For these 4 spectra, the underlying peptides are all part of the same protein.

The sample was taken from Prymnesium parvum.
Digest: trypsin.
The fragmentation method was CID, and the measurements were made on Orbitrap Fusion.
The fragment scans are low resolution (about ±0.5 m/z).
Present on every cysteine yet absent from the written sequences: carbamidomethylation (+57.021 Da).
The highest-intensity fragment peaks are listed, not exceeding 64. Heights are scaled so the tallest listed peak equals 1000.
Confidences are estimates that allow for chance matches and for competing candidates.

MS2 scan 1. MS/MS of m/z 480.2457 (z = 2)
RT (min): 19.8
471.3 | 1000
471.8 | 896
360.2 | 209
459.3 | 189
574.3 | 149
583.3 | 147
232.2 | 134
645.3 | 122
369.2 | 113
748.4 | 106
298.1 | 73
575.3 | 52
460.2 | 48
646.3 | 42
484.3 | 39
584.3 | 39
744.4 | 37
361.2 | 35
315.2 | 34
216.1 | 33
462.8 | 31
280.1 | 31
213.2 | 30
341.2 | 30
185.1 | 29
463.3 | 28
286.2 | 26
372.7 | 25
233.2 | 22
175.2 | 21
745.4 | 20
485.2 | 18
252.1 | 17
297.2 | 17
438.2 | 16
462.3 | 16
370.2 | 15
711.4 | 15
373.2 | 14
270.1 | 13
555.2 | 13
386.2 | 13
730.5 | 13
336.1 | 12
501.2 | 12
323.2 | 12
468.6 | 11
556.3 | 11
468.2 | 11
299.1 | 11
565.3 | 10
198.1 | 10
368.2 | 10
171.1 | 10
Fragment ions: 175.2 [y1], 232.2 [y2], 360.2 [y3], 459.3 [y4], 574.3 [y5], 645.3 [y6], 744.4 [y7], 372.7 [y7^2+], 216.1 [b2], 315.2 [b3], 298.1 [b3-NH3], 369.2 [b4-NH3], 484.3 [b5-NH3], 583.3 [b6-NH3], 471.3 [p-H2O^2+], 361.2 [y3 13C], 370.2 [b4-NH3 13C], 460.2 [y4 13C], 575.3 [y5 13C], 584.3 [b6-NH3 13C], 646.3 [y6 13C], 745.4 [y7 13C]
Hits:
#1 QSVADVQGR | 0.99

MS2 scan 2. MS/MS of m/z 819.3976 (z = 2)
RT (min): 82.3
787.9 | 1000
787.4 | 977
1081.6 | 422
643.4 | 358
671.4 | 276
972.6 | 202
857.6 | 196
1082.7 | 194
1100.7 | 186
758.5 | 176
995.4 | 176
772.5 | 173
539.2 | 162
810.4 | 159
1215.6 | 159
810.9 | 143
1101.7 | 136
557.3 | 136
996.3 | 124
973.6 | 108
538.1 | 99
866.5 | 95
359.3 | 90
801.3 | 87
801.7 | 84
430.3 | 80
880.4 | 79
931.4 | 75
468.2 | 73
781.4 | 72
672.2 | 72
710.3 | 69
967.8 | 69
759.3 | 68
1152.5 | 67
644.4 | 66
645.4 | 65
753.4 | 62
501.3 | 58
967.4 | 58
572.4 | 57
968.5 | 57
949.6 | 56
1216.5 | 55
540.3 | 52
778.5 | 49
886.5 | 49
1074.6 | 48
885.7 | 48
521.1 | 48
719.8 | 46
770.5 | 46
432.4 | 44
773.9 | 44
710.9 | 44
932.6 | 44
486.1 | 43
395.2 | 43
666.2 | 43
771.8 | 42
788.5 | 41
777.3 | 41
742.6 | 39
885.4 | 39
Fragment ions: 359.3 [y3], 430.3 [y4], 501.3 [y5], 572.4 [y6], 643.4 [y7], 758.5 [y8], 857.6 [y9], 972.6 [y10], 1100.7 [y11], 1215.6 [y12], 538.1 [b5], 666.2 [b6], 781.4 [b7], 880.4 [b8], 995.4 [b9], 395.2 [a4], 753.4 [a7], 810.4 [p-H2O^2+], 644.4 [y7 13C], 759.3 [y8 13C], 973.6 [y10 13C], 996.3 [b9 13C], 1101.7 [y11 13C], 1216.5 [y12 13C]
Hits:
#1 M(ox)AGFDKDVDAAAAALR | 0.99

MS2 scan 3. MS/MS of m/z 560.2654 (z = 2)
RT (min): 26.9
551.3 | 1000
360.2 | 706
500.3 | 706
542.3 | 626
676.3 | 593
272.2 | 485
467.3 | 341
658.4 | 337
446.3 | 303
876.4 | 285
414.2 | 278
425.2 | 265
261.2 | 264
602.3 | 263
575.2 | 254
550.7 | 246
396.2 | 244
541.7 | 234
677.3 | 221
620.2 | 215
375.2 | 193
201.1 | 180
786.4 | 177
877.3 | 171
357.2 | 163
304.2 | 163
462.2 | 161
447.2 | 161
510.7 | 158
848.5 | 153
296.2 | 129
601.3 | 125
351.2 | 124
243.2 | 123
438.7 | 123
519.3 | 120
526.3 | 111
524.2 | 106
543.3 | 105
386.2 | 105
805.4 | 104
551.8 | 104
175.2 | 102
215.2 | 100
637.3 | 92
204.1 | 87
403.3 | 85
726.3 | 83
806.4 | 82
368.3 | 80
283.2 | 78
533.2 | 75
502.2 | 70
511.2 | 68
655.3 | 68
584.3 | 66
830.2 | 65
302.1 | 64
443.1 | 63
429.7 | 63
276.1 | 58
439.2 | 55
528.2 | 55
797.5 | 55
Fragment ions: 175.2 [y1], 272.2 [y2], 403.3 [y3], 500.3 [y4], 601.3 [y5], 658.4 [y6], 786.4 [y7], 467.3 [y8^2+], 510.7 [y9^2+], 462.2 [b4], 519.3 [b5], 620.2 [b6], 848.5 [b8], 386.2 [y3-NH3], 584.3 [y5-NH3], 502.2 [b5-NH3], 602.3 [b6-H2O], 551.3 [p-H2O^2+]
Hits:
#1 VSM(ox)QGTPMPR | 0.99

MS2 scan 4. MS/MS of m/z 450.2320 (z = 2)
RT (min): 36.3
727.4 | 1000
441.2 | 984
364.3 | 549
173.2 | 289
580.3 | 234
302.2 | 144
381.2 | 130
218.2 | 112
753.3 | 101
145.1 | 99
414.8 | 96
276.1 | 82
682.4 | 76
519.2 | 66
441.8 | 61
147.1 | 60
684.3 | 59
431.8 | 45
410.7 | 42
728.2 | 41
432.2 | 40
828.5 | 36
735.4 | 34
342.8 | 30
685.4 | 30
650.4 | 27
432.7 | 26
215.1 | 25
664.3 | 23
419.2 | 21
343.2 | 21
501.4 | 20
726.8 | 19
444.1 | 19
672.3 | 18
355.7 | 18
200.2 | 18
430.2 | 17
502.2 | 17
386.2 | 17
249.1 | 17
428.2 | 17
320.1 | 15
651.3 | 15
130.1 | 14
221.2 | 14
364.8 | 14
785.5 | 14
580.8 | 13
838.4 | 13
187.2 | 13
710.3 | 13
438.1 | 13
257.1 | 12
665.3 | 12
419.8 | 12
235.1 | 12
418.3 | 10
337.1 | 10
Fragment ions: 147.1 [y1], 218.2 [y2], 381.2 [y3], 580.3 [y5], 727.4 [y6], 364.3 [y6^2+], 828.5 [y7], 414.8 [y7^2+], 173.2 [b2], 519.2 [b5], 682.4 [b6], 753.3 [b7], 302.2 [b3-H2O], 664.3 [b6-H2O], 735.4 [b7-H2O], 145.1 [a2], 441.2 [p-H2O^2+]
Hits:
#1 ATFQAYAK | 0.99

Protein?
Plasma membrane ATPase (AB1Y20_014485, A0AB34IDV0).

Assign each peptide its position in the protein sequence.
ATFQAYAK (367-374), MAGFDKDVDAAAAALR (375-390), QSVADVQGR (838-846), VSMQGTPMPR (876-885).

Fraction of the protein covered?
Residues covered: 43; residues in the protein: 885; coverage: 5%.